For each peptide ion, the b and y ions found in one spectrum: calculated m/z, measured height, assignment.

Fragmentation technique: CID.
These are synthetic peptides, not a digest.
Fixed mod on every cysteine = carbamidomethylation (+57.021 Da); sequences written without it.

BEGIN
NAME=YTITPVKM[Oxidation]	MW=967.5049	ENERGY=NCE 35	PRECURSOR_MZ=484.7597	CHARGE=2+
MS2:
704.401  100 (y6)
591.317  81 (y5)
490.269  49 (y4)
265.118  48 (b2)
294.148  15 (y2)
803.466  8 (b7)
352.704  7 (y6(2+))
805.449  7 (y7)
166.053  5 (y1)
675.371  5 (b6)
378.202  4 (b3)
393.217  3 (y3)
245.638  2 (y4(2+))
403.228  2 (y7(2+))
END

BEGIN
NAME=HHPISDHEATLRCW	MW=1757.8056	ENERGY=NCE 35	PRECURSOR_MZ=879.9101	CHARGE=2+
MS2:
1484.695  100 (y12)
811.381  52 (y13(2+))
1072.499  36 (y8)
742.851  24 (y12(2+))
275.125  18 (b2)
687.321  15 (b6)
806.398  7 (y6)
1274.558  5 (y10)
777.865  4 (b13(2+))
953.422  4 (b8)
735.361  3 (y5)
935.440  3 (y7)
1187.526  3 (y9)
1387.642  3 (y11)
521.229  2 (y3)
634.313  2 (y4)
697.850  2 (b12(2+))
1024.459  2 (b9)
1238.591  2 (b11)
485.262  1 (b4)
694.325  1 (y11(2+))
824.380  1 (b7)
END

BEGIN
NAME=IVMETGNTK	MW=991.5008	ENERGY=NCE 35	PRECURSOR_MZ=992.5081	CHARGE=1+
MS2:
780.356  100 (y7)
520.273  85 (y5)
649.315  38 (y6)
419.225  34 (y4)
631.312  26 (b6)
745.355  26 (b7)
846.403  26 (b8)
362.203  17 (y3)
879.424  11 (y8)
344.200  10 (b3)
473.243  8 (b4)
574.291  8 (b5)
END

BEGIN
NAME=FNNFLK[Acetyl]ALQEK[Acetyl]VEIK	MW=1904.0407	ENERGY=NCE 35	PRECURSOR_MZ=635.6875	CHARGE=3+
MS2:
915.515  100 (y7)
879.975  95 (b14(2+))
495.774  91 (b8(2+))
823.433  87 (b13(2+))
877.457  70 (b7)
624.325  60 (b10(2+))
806.420  60 (b6)
758.912  58 (b12(2+))
787.456  58 (y6)
658.413  45 (y5)
389.239  43 (y3)
709.377  41 (b11(2+))
488.308  39 (y4)
458.261  35 (y7(2+))
550.322  35 (y9(2+))
990.541  32 (b8)
439.232  31 (b7(2+))
403.713  28 (b6(2+))
514.803  23 (y8(2+))
559.803  22 (b9(2+))
523.230  18 (b4)
376.162  16 (b3)
260.197  15 (y2)
262.119  13 (b2)
1028.599  13 (y8)
1099.636  12 (y9)
1118.599  10 (b9)
822.472  7 (y13(2+))
765.451  6 (y12(2+))
394.232  5 (y6(2+))
1247.642  5 (b10)
329.710  4 (y5(2+))
691.916  3 (y11(2+))
END

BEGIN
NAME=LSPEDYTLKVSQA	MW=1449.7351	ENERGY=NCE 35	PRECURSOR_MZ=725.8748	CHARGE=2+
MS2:
625.817  100 (y11(2+))
681.351  11 (b12(2+))
617.322  10 (b11(2+))
532.309  9 (y5)
669.333  8 (y12(2+))
1146.604  8 (b10)
746.441  6 (y7)
909.504  6 (y8)
1233.636  6 (b11)
645.393  5 (y6)
705.309  5 (b6)
919.441  5 (b8)
1024.531  5 (y9)
1047.536  5 (b9)
1250.626  4 (y11)
305.146  3 (y3)
806.357  3 (b7)
404.214  2 (y4)
524.271  2 (b9(2+))
542.246  2 (b5)
573.806  2 (b10(2+))
577.290  1 (y10(2+))
1153.573  1 (y10)
END